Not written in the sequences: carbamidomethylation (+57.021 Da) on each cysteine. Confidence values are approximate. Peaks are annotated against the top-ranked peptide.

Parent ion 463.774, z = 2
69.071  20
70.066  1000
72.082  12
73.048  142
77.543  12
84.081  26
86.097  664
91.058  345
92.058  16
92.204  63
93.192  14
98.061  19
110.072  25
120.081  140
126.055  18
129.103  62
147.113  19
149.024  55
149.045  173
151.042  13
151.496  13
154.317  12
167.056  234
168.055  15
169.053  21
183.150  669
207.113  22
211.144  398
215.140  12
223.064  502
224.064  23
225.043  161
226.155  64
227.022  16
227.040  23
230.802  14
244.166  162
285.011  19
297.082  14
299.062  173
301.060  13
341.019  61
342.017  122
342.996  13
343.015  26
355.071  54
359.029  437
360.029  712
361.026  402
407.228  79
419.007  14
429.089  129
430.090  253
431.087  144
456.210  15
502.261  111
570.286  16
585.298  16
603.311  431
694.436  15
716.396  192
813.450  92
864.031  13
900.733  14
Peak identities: 147.113 -> y1 +K; 244.166 -> y2 +P; 502.261 -> y5 +GSN; 603.311 -> y6 +T; 716.396 -> y7 +L; 813.450 -> y8 +P; 407.228 -> y8++; 211.144 -> b2 +IP; 129.103 -> y1-H2O; 226.155 -> y2-H2O; 585.298 -> y6-H2O; 183.150 -> a2; 215.140 -> int LT; 570.286 -> int PLTGSN; 70.066 -> imm(P); 84.081 -> imm(K-NH3); 86.097 -> imm(L/I)
Candidates:
1. IPLTGSNPK 0.99
PTMs: none
Calculated monoisotopic mass: 925.5233 Da
Explained intensity: 46%
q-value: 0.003
Precursor neutral mass: 925.533 Da
Stretches of unproven order: G5-N7

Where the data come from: Proteolysis: trypsin. Instrument: Q Exactive (fragmentation by HCD).